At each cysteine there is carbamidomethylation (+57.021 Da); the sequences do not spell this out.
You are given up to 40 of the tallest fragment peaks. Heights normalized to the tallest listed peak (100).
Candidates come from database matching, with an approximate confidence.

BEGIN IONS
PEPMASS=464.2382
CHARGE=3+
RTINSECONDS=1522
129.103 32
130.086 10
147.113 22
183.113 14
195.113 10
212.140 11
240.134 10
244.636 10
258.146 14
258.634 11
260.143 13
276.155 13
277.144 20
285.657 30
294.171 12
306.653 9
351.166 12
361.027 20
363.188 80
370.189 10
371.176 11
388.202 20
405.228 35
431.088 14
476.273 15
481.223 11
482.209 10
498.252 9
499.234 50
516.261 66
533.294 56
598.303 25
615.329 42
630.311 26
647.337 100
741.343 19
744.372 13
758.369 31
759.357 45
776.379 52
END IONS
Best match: KMQQVENGLSEK (confidence 0.99)
PTMs: none
Molecular formula: C57H99N17O21S
Monoisotopic mass: 1389.6922 Da
Precursor mass error: +0.4 ppm
Matched intensity: 76%
Protein's organism: Homo sapiens
Precursor neutral mass: 1389.693 Da
Residues whose order the peaks leave open: K1-M2
Peak annotations: 147.113 -> y1 +K, 276.155 -> y2 +E, 363.188 -> y3 +S, 476.273 -> y4 +L, 533.294 -> y5 +G, 647.337 -> y6 +N, 776.379 -> y7 +E, 260.143 -> b2 +KM, 388.202 -> b3 +Q, 516.261 -> b4 +Q, 258.634 -> b4++, 615.329 -> b5 +V, 744.372 -> b6 +E, 129.103 -> y1-H2O, 130.086 -> y1-NH3, 258.146 -> y2-H2O, 630.311 -> y6-NH3, 758.369 -> y7-H2O, 759.357 -> y7-NH3, 370.189 -> b3-H2O, 371.176 -> b3-NH3, 498.252 -> b4-H2O, 499.234 -> b4-NH3, 598.303 -> b5-NH3

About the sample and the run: The sample was prepared from Homo sapiens. How were the ions fragmented? By HCD.